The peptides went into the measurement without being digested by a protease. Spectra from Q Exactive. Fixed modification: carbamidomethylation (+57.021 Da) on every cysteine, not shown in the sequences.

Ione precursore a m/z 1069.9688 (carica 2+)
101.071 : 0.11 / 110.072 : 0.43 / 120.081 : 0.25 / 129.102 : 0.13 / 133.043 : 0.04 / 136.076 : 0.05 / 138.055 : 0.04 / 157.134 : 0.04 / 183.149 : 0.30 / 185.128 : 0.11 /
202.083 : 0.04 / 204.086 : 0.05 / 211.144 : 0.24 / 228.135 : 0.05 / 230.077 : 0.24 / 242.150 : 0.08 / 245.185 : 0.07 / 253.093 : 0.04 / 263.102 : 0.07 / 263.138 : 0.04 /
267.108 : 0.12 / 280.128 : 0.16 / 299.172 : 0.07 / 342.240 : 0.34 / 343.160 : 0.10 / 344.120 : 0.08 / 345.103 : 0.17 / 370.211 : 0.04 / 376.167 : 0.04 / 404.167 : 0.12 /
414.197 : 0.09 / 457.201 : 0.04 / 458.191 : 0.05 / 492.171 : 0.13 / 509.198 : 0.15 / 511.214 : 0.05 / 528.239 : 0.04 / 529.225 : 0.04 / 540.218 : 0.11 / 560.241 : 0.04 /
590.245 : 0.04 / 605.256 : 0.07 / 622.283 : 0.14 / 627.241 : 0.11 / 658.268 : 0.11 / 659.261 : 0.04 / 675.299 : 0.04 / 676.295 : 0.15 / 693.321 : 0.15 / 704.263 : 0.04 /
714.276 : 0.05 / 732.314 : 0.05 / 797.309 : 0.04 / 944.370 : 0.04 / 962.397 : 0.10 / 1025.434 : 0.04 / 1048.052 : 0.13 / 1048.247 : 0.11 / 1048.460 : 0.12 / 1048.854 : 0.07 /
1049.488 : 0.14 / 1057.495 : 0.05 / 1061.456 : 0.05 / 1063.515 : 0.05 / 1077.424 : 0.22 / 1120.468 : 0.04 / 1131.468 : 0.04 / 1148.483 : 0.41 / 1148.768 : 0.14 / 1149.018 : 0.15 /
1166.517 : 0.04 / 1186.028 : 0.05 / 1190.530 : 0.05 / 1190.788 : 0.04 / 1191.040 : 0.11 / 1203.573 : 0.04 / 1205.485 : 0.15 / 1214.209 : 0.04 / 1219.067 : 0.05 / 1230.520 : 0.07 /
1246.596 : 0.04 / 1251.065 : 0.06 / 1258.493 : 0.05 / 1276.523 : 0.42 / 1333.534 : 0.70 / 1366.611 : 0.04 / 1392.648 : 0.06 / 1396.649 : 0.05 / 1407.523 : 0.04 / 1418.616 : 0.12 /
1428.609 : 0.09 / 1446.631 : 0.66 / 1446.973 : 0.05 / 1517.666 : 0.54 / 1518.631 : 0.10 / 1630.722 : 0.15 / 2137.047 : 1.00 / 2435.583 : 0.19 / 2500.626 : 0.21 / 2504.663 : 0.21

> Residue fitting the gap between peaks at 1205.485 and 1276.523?
Gap of 71.038 observed, consistent with residue mass 71.037 for alanine (A).

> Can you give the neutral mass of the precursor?
Result 2137.923 Da; calc: (m/z − 1.00728) × 2.

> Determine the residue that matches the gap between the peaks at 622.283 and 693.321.
The gap comes to 71.038. The residue that fits is alanine (A), residue mass 71.037.

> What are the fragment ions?
m/z 280.13: y2
m/z 509.20: y4
m/z 622.28: y5
m/z 693.32: y6
m/z 202.08: b2
m/z 540.22: b5
m/z 627.24: b6
m/z 714.28: b7
m/z 962.40: b9
m/z 1077.42: b10
m/z 1205.49: b12
m/z 1276.52: b13
m/z 1333.53: b14
m/z 1446.63: b15
m/z 1517.67: b16
m/z 1630.72: b17
m/z 263.10: y2-NH3
m/z 492.17: y4-NH3
m/z 605.26: y5-NH3
m/z 675.30: y6-H2O
m/z 676.30: y6-NH3
m/z 797.31: b8-H2O
m/z 944.37: b9-H2O
m/z 1258.49: b13-H2O
m/z 658.27: b14-H2O++
m/z 1428.61: b15-H2O
m/z 1061.46: precursor-NH3++
m/z 157.13: IA-CO internal
m/z 185.13: IA internal
m/z 228.14: LN internal
m/z 230.08: ND internal
m/z 242.15: AGI internal
m/z 299.17: ALN internal
m/z 343.16: LND internal
m/z 344.12: NDN internal
m/z 414.20: ALND internal
m/z 457.20: LNDN internal
m/z 110.07: imm(H)
m/z 120.08: imm(F)

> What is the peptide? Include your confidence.
NSNSHSSTFDAGAGIALNDNF
Certainty: very high